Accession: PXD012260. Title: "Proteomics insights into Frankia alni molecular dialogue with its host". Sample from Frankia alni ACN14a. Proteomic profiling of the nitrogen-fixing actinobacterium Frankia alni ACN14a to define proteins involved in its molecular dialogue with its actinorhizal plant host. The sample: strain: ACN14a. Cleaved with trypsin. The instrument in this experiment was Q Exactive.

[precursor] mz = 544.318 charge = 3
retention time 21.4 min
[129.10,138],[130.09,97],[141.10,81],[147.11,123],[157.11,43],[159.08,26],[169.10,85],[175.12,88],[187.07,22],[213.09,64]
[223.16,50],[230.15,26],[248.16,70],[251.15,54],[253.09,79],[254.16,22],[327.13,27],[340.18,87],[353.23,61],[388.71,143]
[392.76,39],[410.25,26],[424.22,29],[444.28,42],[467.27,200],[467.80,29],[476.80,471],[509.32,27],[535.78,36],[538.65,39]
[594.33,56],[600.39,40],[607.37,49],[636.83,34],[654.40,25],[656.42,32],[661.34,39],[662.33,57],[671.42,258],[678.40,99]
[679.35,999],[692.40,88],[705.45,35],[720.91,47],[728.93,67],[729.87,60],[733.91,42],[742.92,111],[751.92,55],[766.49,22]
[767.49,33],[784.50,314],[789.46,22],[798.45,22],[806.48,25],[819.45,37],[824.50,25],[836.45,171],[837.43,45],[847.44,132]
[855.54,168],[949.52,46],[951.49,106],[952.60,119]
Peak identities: 147.11 [y_1 +K], 248.16 [y_2 +T], 444.28 [y_4 +PV], 600.39 [y_5 +R], 671.42 [y_6 +A], 784.50 [y_7 +L], 392.76 [y_7²⁺], 855.54 [y_8 +A], 952.60 [y_9 +P], 476.80 [y_9²⁺], 254.16 [b_2 +RP], 353.23 [b_3 +V], 410.25 [b_4 +G], 467.27 [b_5 +G], 679.35 [b_7 +PD], 340.18 [b_7²⁺], 388.71 [b_8²⁺ +P], 847.44 [b_9 +A], 594.33 [b_12²⁺ +LAR], 692.40 [b_14²⁺ +PV], 742.92 [b_15²⁺ +T], 129.10 [y_1-H2O], 130.09 [y_1-NH3], 230.15 [y_2-H2O], 654.40 [y_6-NH3], 766.49 [y_7-H2O], 467.80 [y_9-H2O²⁺], 661.34 [b_7-H2O], 662.33 [b_7-NH3], 733.91 [b_15-H2O²⁺], 819.45 [a_9], 538.65 [parent-NH3³⁺], 141.10 [int PA-CO], 169.10 [int PA], 213.09 [int PD], 327.13 [int GGPD], 509.32 [int PALAR]
Best match: RPVGGPDPALARPVTK, probability 99%
Mods: none; Formula: C72H123N23O20; Share of listed intensity explained: 76%; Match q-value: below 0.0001; Protein match: Fatty acid oxidation complex alpha-subunit (FRAAL2096, Q0RNZ0); Position in protein: 329-344; Residues whose order the peaks leave open: R1-P2, P6-D7, P13-V14